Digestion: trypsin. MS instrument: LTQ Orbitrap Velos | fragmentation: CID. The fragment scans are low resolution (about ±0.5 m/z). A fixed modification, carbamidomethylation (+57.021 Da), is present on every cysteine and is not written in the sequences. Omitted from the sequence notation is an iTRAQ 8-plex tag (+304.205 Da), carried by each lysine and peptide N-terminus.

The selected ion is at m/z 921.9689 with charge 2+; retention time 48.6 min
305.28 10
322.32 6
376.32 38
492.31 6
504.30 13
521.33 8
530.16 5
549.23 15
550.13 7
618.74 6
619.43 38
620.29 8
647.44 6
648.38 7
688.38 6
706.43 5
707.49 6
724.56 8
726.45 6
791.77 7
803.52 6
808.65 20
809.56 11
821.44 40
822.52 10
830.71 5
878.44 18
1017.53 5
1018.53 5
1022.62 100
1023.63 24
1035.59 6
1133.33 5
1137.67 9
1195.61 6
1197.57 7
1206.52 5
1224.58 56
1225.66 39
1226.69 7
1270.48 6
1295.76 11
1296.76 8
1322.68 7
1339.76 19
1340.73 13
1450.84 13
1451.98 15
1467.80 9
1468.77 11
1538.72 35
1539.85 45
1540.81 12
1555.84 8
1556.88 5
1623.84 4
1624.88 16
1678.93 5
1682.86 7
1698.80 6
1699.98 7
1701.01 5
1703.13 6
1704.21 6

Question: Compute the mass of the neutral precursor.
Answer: With 1.00728 as the proton mass, (m/z − 1.00728) × 2 = 1841.923 Da.

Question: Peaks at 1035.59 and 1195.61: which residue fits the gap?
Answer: A gap of 160.02 fits cysteine (C) with carbamidomethylation, residue mass 160.03.

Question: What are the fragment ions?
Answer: 492.31: y4, 549.23: y5 +G, 648.38: y6 +V, 808.65: y7 +C, 1022.62: y9 +TL, 1137.67: y10 +D, 1224.58: y11 +S, 1339.76: y12 +D, 1467.80: y13 +Q, 376.32: b1 +A, 504.30: b2 +Q, 619.43: b3 +D, 706.43: b4 +S, 821.44: b5 +D, 1035.59: b7 +TL, 1195.61: b8 +C, 1555.84: b12, 1206.52: y11-H2O, 1322.68: y12-NH3, 1450.84: y13-NH3, 688.38: b4-H2O, 803.52: b5-H2O, 1017.53: b7-H2O, 1018.53: b7-NH3, 1538.72: b12-NH3, 550.13: y5 M+1, 620.29: b3 M+1, 809.56: y7 M+1, 822.52: b5 M+1, 1023.63: y9 M+1, 1225.66: y11 M+1, 1340.73: y12 M+1, 1556.88: b12 M+1

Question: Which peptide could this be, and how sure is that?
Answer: AQDSDTLCVGGFIR - 99%

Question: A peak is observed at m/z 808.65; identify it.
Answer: mz=808.65; ion=y7; description=the last 7 residues (CVGGFIR), charge 1+

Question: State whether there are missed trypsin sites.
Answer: No, none.